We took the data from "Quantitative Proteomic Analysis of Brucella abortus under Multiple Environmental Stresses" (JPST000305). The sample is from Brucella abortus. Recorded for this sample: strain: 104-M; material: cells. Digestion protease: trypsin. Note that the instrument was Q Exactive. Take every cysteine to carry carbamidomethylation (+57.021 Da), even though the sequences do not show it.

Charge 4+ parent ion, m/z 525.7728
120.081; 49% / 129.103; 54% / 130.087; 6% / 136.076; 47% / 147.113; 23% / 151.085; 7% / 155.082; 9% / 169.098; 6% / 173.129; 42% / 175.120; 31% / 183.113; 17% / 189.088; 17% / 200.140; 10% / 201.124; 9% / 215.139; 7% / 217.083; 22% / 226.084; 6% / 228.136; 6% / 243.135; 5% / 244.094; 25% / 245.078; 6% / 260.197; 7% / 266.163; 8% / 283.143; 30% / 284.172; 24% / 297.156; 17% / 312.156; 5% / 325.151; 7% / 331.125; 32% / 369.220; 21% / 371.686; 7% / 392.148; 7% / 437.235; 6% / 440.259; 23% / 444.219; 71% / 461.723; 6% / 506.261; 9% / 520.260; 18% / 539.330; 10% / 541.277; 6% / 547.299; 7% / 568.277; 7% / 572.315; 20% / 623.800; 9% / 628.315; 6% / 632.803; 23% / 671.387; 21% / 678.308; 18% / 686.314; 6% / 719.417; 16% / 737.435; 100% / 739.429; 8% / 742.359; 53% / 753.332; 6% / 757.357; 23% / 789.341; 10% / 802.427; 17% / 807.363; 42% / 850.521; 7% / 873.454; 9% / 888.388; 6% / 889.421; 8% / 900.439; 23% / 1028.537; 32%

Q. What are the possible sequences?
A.
1. KTFEDGELSENLPTVGVHK: firm, 99%

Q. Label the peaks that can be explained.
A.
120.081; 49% imm F / 129.103; 54% y1-H2O / 130.087; 6% y1-NH3 / 136.076; 47% none / 147.113; 23% y1 / 151.085; 7% none / 155.082; 9% none / 169.098; 6% none / 173.129; 42% none / 175.120; 31% none / 183.113; 17% none / 189.088; 17% none / 200.140; 10% none / 201.124; 9% none / 215.139; 7% none / 217.083; 22% none / 226.084; 6% none / 228.136; 6% none / 243.135; 5% none / 244.094; 25% none / 245.078; 6% none / 260.197; 7% none / 266.163; 8% y2-H2O / 283.143; 30% none / 284.172; 24% y2 / 297.156; 17% none / 312.156; 5% none / 325.151; 7% none / 331.125; 32% int. SEN / 369.220; 21% y7++ / 371.686; 7% none / 392.148; 7% int. FED / 437.235; 6% none / 440.259; 23% y4 / 444.219; 71% none / 461.723; 6% none / 506.261; 9% b4 / 520.260; 18% none / 539.330; 10% y5 / 541.277; 6% none / 547.299; 7% y10++ / 568.277; 7% none / 572.315; 20% none / 623.800; 9% none / 628.315; 6% none / 632.803; 23% none / 671.387; 21% none / 678.308; 18% b6 / 686.314; 6% none / 719.417; 16% y7-H2O / 737.435; 100% y7 / 739.429; 8% none / 742.359; 53% none / 753.332; 6% none / 757.357; 23% none / 789.341; 10% b7-H2O / 802.427; 17% none / 807.363; 42% b7 / 850.521; 7% y8 / 873.454; 9% none / 888.388; 6% none / 889.421; 8% none / 900.439; 23% b17-NH3++ / 1028.537; 32% none

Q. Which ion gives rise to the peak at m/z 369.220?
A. The ion at m/z 369.220 is y7++, corresponding to the last 7 residues (PTVGVHK), charge 2+.

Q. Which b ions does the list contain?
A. b4, b6 and b7.